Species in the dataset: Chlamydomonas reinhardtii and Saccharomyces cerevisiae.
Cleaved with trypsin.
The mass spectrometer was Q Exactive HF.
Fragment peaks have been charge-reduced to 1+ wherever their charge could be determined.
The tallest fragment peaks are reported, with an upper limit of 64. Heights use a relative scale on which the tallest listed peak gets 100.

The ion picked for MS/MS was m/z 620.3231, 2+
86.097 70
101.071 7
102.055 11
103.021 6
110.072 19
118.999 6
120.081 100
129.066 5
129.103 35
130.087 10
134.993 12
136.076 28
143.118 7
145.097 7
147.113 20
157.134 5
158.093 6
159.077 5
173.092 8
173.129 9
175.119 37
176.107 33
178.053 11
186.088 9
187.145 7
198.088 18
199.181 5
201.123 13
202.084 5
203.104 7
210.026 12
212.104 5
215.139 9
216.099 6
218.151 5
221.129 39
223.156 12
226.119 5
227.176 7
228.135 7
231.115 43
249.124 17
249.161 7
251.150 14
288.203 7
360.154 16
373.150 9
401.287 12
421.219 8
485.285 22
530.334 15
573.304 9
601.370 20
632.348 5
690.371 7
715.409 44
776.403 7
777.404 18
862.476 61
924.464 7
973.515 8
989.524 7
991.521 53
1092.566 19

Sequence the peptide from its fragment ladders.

The precursor at m/z 620.3231, charge 2+, has a neutral mass of 1238.632 Da.

Reading from the C-terminal end, the y series starts at water plus a proton (19.018):
y1 175.119: +156.101 = R
y2 288.203: +113.084 = L/I
y3 401.287: +113.084 = L/I
y4 530.334: +129.047 = E
y5 601.370: +71.036 = A
y6 715.409: +114.039 = N
y7 862.476: +147.067 = F
y8 991.521: +129.045 = E
y9 1092.566: +101.045 = T
The whole peptide (MH+) lies 147.07 above the last y ion, matching F

With a calculated mass of 1238.630 Da, FTEFNAELIR is the matched peptide. The ladders do not distinguish L from I.

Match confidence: 99%
Explained peaks: Imm-F = 120.081 | Imm-L/I = 86.097 | y7 = 862.476 | y8 = 991.521 | y6 = 715.409 | b2-H2O = 231.115 | a2 = 221.129 | y1 = 175.119 | y5 = 601.370 | y9 = 1092.566 | b2 = 249.124 | b3-H2O = 360.154 | y4 = 530.334 | y3 = 401.287 | Imm-E = 102.055 | int. NA = 186.088 | y8-H2O = 973.515 | int. LI = 227.176 | y2 = 288.203 | y1-NH3 = 158.093 | int. LI-CO = 199.181